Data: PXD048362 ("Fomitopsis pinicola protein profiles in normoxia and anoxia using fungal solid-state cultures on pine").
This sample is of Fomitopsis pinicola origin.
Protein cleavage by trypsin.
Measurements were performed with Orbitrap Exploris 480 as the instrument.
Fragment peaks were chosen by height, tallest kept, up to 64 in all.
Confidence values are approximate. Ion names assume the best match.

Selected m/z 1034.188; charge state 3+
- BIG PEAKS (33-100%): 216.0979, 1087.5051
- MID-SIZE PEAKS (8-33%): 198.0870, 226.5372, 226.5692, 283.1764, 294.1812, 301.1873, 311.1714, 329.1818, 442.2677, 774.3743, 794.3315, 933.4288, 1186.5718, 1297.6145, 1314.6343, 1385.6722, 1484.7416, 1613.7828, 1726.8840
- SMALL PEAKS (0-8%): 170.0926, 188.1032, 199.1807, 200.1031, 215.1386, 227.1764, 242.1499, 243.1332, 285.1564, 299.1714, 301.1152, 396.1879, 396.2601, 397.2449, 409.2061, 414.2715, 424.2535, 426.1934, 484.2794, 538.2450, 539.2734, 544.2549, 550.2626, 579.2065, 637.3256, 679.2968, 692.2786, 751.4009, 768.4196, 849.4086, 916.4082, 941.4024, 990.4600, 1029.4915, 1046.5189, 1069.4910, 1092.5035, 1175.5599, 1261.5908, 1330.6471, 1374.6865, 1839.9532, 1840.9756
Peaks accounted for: 294.1812 = y2, 409.2061 = y3, 538.2450 = y4, 637.3256 = y5, 774.3743 = y6, 990.4600 = y8, 1087.5051 = y9, 544.2549 = y9(2+), 1186.5718 = y10, 1314.6343 = y11, 1385.6722 = y12, 1484.7416 = y13, 1613.7828 = y14, 1726.8840 = y15, 1839.9532 = y16, 216.0979 = b3, 329.1818 = b4, 442.2677 = b5, 849.4086 = b8, 1261.5908 = b12, 1374.6865 = b13, 1069.4910 = y9-18, 1297.6145 = y11-17, 198.0870 = b3-18, 311.1714 = b4-18, 424.2535 = b5-18, 539.2734 = b6-18, 188.1032 = a3, 301.1873 = a4, 414.2715 = a5, 199.1807 = internal LI-28, 200.1031 = internal AQ, 215.1386 = internal TL, 227.1764 = internal LI, 242.1499 = internal IQ, 243.1332 = internal LE, 285.1564 = internal GNI, 299.1714 = internal VAQ, 301.1152 = internal EGN, 484.2794 = internal QLLE, 550.2626 = internal PSEHV
Peptide: GGTLIDYEGNIQLLEVAQVPSEHVEDFK (confidence 99%)
Theoretical neutral mass: 3099.5401 Da
Explained intensity: 75%